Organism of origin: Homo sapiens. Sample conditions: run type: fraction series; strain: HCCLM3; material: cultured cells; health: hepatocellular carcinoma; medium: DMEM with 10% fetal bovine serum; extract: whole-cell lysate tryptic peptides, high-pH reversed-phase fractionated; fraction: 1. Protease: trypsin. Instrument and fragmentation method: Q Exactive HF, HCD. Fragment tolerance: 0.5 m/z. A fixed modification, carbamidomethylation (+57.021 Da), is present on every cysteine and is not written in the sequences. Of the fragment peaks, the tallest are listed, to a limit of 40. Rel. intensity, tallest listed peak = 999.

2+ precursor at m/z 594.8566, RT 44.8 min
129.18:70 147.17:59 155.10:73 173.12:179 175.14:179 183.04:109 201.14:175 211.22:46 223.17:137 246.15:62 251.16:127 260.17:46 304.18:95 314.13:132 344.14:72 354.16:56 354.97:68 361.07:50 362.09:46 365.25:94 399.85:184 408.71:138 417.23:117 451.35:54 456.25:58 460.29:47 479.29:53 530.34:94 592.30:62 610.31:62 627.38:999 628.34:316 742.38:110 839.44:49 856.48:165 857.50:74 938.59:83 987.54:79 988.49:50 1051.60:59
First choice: HLEVLHSLLK - high
Precursor mass error: -3.4 ppm | Matched intensity: 26% | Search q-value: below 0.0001 | Protein: Dystonin (DST, Q03001) | Position in protein: 4319-4328 | Organism: Homo sapiens | Order taken from the database: E3-V4
Marked peaks:
129.18 70 y1-H2O
147.17 59 y1
155.10 73 none
173.12 179 none
175.14 179 none
183.04 109 none
201.14 175 none
211.22 46 none
223.17 137 a2
246.15 62 none
251.16 127 b2
260.17 46 y2
304.18 95 none
314.13 132 none
344.14 72 none
354.16 56 none
354.97 68 none
361.07 50 none
362.09 46 none
365.25 94 b6 2+
399.85 184 b7-H2O 2+
408.71 138 b7 2+
417.23 117 none
451.35 54 a4
456.25 58 none
460.29 47 y4
479.29 53 b4
530.34 94 none
592.30 62 b5
610.31 62 none
627.38 999 none
628.34 316 none
742.38 110 none
839.44 49 none
856.48 165 none
857.50 74 none
938.59 83 y8
987.54 79 none
988.49 50 none
1051.60 59 y9